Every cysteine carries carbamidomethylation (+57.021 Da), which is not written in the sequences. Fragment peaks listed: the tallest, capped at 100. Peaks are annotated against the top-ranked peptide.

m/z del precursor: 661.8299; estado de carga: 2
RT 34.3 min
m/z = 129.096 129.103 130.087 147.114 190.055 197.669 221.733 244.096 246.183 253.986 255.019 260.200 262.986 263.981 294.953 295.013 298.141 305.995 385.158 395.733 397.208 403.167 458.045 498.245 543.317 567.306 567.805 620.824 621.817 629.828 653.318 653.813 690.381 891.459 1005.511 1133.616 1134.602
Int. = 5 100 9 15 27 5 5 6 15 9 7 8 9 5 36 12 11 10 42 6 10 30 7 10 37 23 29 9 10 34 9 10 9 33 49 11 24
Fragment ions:
y1: 147.114
y2: 246.183
y5: 543.317
y6: 690.381
y8: 891.459
y9: 1005.511
y10: 1133.616
y10²⁺: 567.306
b1: 190.055
y1-H2O: 129.103
y1-NH3: 130.087
prec-CH4SO²⁺: 629.828
prec-NH3²⁺: 653.318
int. PAE: 298.141
int. PAEV: 397.208
y10²⁺ 13C: 567.805
Peptide call: [+42.0106]-M[+15.9949]KNSNFPAEVK, near certain
Modified residues: acetylation on the N-terminus and oxidation on M1
Molecular formula: C57H91N15O19S
Theoretical neutral mass: 1321.6336 Da
Precursor mass error: +8.8 ppm
Protein match: Dedicator of cytokinesis protein 10 (DOCK10, Q96BY6)
Species: Homo sapiens
Measured neutral mass: 1321.645 Da

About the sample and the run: The biological source of the sample is Homo sapiens. Fragmentation was carried out by HCD.